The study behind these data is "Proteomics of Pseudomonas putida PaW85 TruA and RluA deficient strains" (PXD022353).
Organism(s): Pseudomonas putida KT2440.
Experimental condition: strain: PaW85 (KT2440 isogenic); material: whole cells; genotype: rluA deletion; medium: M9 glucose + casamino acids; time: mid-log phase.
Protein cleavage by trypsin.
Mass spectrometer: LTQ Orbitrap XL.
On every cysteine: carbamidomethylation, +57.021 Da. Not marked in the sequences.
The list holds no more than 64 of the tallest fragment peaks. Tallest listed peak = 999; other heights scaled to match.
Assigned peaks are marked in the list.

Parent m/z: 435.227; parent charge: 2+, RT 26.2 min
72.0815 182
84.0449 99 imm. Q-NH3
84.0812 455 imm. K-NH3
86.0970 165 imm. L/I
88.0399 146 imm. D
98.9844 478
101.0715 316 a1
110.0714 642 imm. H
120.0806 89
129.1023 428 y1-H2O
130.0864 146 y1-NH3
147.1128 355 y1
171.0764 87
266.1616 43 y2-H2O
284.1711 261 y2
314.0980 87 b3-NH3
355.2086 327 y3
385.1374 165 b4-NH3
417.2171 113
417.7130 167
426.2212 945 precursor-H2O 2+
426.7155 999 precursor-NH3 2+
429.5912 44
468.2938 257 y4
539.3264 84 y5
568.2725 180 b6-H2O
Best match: QSDALAHK, probability 0.99
Matched intensity: 84%; Backbone bonds with an ion: 5 of 7; Precursor neutral mass: 868.439 Da; Residues the ladder does not order: Q1-D3